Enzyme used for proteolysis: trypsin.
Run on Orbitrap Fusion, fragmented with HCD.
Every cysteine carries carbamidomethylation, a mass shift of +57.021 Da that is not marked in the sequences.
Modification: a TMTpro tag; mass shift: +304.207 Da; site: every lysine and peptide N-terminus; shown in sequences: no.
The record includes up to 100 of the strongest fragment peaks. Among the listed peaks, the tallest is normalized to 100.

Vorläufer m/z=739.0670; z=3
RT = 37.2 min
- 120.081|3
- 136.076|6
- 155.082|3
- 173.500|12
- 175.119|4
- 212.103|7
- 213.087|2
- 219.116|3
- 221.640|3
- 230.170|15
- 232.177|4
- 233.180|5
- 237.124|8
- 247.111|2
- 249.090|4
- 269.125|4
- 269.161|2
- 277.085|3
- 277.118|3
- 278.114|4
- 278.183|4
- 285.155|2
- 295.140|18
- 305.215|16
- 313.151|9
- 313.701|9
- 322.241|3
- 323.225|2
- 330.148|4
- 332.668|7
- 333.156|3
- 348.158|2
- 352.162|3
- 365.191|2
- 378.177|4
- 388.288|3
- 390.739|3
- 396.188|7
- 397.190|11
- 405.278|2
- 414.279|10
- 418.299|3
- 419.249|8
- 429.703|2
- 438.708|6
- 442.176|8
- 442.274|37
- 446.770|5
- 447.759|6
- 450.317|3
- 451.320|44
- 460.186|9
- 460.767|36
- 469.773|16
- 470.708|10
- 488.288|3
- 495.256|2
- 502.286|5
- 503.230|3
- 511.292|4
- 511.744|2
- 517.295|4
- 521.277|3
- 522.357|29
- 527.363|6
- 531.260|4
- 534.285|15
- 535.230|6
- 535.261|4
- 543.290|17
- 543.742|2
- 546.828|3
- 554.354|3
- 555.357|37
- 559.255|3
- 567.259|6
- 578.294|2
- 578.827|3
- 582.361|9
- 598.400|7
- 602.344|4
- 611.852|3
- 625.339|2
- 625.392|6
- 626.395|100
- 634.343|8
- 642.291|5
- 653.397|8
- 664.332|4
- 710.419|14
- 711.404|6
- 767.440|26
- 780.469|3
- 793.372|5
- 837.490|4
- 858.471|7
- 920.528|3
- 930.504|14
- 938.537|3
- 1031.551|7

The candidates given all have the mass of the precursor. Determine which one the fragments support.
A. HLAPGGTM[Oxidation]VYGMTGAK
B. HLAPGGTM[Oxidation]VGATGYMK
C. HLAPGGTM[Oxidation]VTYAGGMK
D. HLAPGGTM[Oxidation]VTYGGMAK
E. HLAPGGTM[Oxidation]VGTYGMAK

Candidate D.

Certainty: 99%
Interpreted peaks:
b3: 626.40
y1: 451.32
b2: 555.36
b1: 442.27
b7-18^2: 460.77
y2: 522.36
y5: 767.44
b8^2: 543.29
cleaved tag: 305.22
b7^2: 469.77
b8-18^2: 534.29
y4: 710.42
y6: 930.50
a1: 414.28
int. PGGTM[Oxidation]: 460.19
int. PGGT: 313.15
b3^2: 313.70
b10-18^2: 634.34
b6^2: 419.25
y3: 653.40
a3: 598.40
int. PGG: 212.10
y7: 1031.55
a2: 527.36
Y immonium: 136.08
int. TM[Oxidation]: 249.09
int. TM[Oxidation]V-18: 330.15
b6: 837.49
b2^2: 278.18
int. YGG: 278.11
b7-18: 920.53
b5^2: 390.74
int. PGGTM[Oxidation]V: 559.26
b5: 780.47
int. M[Oxidation]V-28: 219.12
b7: 938.54
int. PG: 155.08
b1^2: 221.64
int. TM[Oxidation]V: 348.16
int. M[Oxidation]V: 247.11